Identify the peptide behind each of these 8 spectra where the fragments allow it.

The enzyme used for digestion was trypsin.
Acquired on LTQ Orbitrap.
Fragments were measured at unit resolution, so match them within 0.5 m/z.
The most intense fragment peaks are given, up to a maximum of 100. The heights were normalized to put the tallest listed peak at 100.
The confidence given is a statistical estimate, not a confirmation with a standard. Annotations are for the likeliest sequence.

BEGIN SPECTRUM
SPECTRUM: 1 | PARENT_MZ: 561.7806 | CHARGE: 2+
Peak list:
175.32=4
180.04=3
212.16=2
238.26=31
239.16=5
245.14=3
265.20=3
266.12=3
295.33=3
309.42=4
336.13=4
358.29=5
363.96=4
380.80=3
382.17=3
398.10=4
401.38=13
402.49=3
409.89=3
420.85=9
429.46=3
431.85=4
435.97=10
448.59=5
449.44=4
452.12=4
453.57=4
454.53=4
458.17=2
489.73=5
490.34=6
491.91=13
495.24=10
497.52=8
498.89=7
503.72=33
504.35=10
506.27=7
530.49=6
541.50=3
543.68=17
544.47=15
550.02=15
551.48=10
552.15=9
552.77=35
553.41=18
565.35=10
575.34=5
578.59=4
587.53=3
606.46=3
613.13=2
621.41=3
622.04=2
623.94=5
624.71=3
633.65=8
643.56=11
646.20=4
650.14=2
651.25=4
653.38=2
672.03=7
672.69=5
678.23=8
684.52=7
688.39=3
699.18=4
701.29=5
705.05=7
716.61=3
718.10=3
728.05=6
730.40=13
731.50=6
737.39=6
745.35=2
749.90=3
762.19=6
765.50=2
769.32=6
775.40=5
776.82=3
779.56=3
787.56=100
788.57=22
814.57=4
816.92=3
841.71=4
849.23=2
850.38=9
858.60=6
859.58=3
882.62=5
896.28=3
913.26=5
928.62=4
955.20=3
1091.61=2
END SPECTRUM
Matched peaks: 175.32 [y1], 238.26 [b3-H3PO4], 265.20 [b2], 295.33 [b4-H3PO4], 336.13 [b3], 382.17 [b5-H3PO4], 401.38 [y3], 402.49 [y3 isotope], 420.85 [y8-H2O++], 495.24 [b6-H3PO4], 530.49 [y4], 552.77 [p-H2O++], 565.35 [a6], 575.34 [b6-H2O], 643.56 [y5], 730.40 [y6], 731.50 [y6 isotope], 737.39 [b8-H3PO4], 787.56 [y7], 788.57 [y7 isotope], 850.38 [b9-H3PO4], 858.60 [y8], 859.58 [y8 isotope]
Peptide: S[+79.9663]PAGSLELLR
Posterior probability: 99%

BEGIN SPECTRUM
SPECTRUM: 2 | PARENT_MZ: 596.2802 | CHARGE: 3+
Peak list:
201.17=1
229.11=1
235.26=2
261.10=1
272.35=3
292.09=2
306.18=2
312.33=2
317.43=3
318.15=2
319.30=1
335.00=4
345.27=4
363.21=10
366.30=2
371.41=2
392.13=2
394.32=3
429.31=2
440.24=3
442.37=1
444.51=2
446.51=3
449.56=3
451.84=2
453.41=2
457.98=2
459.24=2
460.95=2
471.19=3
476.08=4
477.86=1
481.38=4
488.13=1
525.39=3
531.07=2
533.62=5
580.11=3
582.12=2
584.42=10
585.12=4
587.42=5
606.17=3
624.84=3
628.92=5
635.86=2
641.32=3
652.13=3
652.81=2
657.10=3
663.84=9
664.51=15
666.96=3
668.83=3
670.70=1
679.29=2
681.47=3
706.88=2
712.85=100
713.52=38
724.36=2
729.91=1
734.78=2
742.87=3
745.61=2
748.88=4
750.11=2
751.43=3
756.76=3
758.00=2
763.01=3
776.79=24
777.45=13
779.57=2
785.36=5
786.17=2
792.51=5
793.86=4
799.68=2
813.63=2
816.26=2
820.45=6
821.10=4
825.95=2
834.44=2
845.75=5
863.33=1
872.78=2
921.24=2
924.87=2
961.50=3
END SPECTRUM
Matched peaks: 292.09 [b3], 363.21 [b4], 584.42 [y11-H2O++ or b7-H2O], 663.84 [y14-H3PO4++], 664.51 [y13++], 712.85 [y14++], 776.79 [y16++]
Peptide: FSGAPAAGPGLDIGHS[+79.9663]PR
Posterior probability: 99%

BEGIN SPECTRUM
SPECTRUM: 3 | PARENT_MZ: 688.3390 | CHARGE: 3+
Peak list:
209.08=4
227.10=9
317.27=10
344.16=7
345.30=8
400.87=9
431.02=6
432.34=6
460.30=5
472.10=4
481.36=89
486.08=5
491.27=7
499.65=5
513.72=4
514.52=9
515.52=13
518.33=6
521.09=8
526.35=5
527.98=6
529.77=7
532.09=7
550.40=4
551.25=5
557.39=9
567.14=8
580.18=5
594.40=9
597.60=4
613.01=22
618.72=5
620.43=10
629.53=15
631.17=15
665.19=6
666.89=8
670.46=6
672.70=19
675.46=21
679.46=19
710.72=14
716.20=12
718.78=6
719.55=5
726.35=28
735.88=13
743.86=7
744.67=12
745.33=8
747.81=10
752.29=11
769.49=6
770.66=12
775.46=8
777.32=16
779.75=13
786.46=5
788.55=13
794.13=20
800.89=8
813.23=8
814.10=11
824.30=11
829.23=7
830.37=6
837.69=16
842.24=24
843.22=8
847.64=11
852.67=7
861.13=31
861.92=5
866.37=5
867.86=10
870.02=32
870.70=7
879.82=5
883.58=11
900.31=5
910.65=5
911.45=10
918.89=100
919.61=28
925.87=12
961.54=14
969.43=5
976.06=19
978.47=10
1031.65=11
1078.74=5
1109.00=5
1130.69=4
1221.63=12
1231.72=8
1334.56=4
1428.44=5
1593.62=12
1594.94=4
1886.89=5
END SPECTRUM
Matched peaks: 227.10 [b2 or y2-NH3], 481.36 [y8++], 613.01 [y15+++], 620.43 [b10++], 710.72 [y12++ or y6], 788.55 [y14-H3PO4++], 794.13 [y13++], 824.30 [y7 or b7-H2O], 837.69 [y14++], 842.24 [b7], 843.22 [b7 isotope], 861.13 [b14++], 870.02 [y15-H3PO4++], 918.89 [y15++], 961.54 [y8], 1221.63 [y10]
Peptide: ILYSS[+79.9663]VVYPHNYGFVPK
Posterior probability: 85%
Not ruled out: ILYS[+79.9663]SVVYPHNYGFVPK (prob. 15%)
Too few site-determining ions to place the modification firmly.

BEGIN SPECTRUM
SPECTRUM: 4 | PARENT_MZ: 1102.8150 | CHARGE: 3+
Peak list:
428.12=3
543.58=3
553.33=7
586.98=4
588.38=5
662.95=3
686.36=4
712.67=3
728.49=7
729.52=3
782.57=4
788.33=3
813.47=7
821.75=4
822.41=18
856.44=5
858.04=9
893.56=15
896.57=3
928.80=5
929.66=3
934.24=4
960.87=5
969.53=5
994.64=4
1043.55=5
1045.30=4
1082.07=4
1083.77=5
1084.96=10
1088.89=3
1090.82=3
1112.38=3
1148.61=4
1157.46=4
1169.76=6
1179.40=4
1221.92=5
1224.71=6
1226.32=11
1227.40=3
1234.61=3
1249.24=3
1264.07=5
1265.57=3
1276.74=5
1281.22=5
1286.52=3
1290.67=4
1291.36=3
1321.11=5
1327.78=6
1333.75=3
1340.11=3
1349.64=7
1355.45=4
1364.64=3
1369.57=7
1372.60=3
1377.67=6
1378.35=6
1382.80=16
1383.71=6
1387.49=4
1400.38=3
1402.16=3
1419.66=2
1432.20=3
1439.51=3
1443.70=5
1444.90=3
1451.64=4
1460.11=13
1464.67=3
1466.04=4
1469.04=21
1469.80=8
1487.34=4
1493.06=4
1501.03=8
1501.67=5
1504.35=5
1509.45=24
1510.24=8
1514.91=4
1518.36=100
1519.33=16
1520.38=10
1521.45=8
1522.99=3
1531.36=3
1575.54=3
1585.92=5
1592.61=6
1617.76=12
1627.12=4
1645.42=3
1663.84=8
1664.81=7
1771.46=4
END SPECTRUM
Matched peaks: 553.33 [b5], 728.49 [y7], 729.52 [y7 isotope], 822.41 [y15++], 856.44 [y8], 858.04 [y16++], 893.56 [y17++], 896.57 [b10-H3PO4], 969.53 [y9], 1083.77 [y10], 1221.92 [y24++], 1226.32 [b25++], 1333.75 [b28-H3PO4++], 1382.80 [b28++], 1469.04 [b30++], 1509.45 [b31-H2O++], 1518.36 [b31++], 1592.61 [b17], 1663.84 [b18], 1664.81 [b18 isotope]
Peptide: ENS[+79.9663]AAGGPTENGVDAAAAGM[+15.9949]DQLNLQNADGVPR
Posterior probability: 85%
Not ruled out: ENSAAGGPT[+79.9663]ENGVDAAAAGM[+15.9949]DQLNLQNADGVPR (prob. 10%)
Too few site-determining ions to place the modification firmly.

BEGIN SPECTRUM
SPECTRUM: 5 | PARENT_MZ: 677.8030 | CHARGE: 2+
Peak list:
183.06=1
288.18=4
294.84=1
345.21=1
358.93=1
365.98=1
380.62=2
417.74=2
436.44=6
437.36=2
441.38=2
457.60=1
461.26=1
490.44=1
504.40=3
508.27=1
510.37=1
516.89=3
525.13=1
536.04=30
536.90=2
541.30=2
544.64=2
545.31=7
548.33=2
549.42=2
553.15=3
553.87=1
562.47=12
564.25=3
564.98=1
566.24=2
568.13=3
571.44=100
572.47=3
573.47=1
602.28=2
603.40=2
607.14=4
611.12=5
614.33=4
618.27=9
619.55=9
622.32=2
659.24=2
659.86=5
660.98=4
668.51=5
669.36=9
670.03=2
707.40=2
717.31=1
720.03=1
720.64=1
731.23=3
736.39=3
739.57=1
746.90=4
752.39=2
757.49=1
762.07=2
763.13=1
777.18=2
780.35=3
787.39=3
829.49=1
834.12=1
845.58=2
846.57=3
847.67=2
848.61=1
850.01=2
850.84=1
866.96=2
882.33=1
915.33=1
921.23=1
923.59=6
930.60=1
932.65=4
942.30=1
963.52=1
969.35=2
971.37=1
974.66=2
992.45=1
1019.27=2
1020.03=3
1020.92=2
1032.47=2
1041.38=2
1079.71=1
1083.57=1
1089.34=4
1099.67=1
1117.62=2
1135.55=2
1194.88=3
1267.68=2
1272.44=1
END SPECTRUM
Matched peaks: 288.18 [y2], 504.40 [y4], 607.14 [b6-NH3], 618.27 [y5], 932.65 [y8], 969.35 [b10-H3PO4]
Peptide: APS[+79.9663]SSNINSELR
Posterior probability: 55%
Not ruled out: APSS[+79.9663]SNINSELR (prob. 20%); APSSS[+79.9663]NINSELR (prob. 15%)
Too few site-determining ions to place the modification firmly.

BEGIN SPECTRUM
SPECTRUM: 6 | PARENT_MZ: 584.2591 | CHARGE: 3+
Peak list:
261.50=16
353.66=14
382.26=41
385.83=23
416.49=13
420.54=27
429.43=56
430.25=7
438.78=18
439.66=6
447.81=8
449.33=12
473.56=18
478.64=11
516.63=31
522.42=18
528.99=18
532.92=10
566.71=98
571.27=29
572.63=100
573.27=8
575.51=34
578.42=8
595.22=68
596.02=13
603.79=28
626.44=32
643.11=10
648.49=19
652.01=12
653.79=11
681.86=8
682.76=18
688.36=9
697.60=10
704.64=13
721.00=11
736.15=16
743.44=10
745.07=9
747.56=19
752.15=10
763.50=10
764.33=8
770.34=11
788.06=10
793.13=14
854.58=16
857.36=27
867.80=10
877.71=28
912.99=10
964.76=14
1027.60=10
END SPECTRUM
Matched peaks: 385.83 [y8++], 429.43 [y5], 430.25 [y5 isotope], 447.81 [b8++], 626.44 [y13++], 681.86 [y14-H2O++], 770.34 [y8], 857.36 [y9], 1027.60 [y11]
Peptide: QLEESHGLSSSS[+79.9663]PAGGK
Posterior probability: 60%
Not ruled out: QLEESHGLSS[+79.9663]SSPAGGK (prob. 15%); QLEESHGLSSS[+79.9663]SPAGGK (prob. 10%)
Too few site-determining ions to place the modification firmly.

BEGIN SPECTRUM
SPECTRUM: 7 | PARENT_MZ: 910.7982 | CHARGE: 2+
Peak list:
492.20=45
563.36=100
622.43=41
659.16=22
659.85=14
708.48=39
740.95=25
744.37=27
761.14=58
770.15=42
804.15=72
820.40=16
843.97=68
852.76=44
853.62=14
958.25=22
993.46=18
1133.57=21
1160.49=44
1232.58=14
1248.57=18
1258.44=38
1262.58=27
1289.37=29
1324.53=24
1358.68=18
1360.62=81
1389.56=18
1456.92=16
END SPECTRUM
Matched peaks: 492.20 [y4], 563.36 [y5], 708.48 [y13-H2O++], 993.46 [y9], 1160.49 [y10], 1258.44 [b11], 1289.37 [y11], 1360.62 [b13-H3PO4]
Peptide: S[+79.9663]GYGSES[+79.9663]EGEDAETSR
Posterior probability: 45%
Not ruled out: SGYGS[+79.9663]ES[+79.9663]EGEDAETSR (prob. 15%); SGY[+79.9663]GSES[+79.9663]EGEDAETSR (prob. 15%); S[+79.9663]GYGS[+79.9663]ESEGEDAETSR (prob. 5%)
Too few site-determining ions to place the modification firmly.

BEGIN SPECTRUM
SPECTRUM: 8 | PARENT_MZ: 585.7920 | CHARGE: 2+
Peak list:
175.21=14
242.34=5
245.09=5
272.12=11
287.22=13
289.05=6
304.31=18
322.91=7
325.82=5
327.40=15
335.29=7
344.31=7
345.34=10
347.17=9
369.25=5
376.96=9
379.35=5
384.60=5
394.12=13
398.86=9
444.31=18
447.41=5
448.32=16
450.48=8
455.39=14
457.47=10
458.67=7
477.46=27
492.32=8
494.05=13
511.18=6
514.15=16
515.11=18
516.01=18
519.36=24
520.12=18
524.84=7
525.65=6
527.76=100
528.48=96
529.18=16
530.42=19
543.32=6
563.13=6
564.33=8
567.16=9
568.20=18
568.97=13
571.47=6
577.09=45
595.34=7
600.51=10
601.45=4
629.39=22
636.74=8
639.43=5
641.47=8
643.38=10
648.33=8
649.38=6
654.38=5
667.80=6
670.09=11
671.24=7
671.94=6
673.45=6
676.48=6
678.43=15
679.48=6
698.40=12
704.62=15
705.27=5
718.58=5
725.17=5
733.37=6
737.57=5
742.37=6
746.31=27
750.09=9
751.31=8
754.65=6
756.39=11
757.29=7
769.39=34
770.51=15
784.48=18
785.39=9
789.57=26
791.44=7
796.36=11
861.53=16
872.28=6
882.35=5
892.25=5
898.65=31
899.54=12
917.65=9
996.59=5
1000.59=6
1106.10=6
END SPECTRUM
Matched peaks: 175.21 [y1], 272.12 [y2-NH3 or b5-H3PO4++], 287.22 [b2-NH3], 304.31 [b2], 347.17 [a3], 398.86 [y7++], 444.31 [b4-H3PO4], 455.39 [y4-H2O], 514.15 [a4], 530.42 [y5], 543.32 [b5-H3PO4], 577.09 [p-H2O++], 600.51 [b6-H3PO4], 601.45 [b6-H3PO4 isotope], 629.39 [y6], 641.47 [b5], 698.40 [b6 or y7-H3PO4], 769.39 [b7], 770.51 [b7 isotope], 784.48 [b8-H3PO4], 785.39 [b8-H3PO4 isotope], 796.36 [y7], 882.35 [b8], 898.65 [b9-H3PO4], 899.54 [b9-H3PO4 isotope], 996.59 [b9]
Peptide: FRAS[+79.9663]VGALNR
Posterior probability: 99%